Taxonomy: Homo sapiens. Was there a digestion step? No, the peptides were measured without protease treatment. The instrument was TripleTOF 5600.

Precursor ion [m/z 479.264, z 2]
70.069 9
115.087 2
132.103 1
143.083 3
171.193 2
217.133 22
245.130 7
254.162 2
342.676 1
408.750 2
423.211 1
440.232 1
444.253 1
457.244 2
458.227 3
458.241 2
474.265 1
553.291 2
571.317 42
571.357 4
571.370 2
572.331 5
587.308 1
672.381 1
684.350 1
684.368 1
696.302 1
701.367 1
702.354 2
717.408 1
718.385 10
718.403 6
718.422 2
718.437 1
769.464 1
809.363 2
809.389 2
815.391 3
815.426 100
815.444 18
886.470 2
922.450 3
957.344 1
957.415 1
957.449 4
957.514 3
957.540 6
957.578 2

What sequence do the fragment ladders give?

Precursor m/z = 479.264, charge = 2+, neutral mass = 956.513 Da.

Take water plus a proton (19.018) as the start and read the y series from the C-terminus:
y1 132.103: +113.085 = L/I
y ion 474.265: +342.162 = possibly R + W (order not shown)
y ion 571.317: +97.052 = P
y ion 718.385: +147.068 = F
y ion 815.444: +97.059 = P
y ion 886.470: +71.026 = A
Last y ion to MH+: 71.05 = A

The steps fix AAPFP[342.162]L, where a mass stands for residues that they leave open. Any L could be I.

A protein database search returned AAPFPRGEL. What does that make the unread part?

The gap of 342.162 is RGE, calculated 342.165.
The peptide's calculated mass is 956.508 Da.

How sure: 99%
Peak identities: 132.10 y1; 474.27 y4; 571.32 y5; 718.39 y6; 815.44 y7; 886.47 y8; 143.08 b2; 457.24 y4-17; 701.37 y6-17; 809.39 b8-17; 115.09 a2; 957.51 p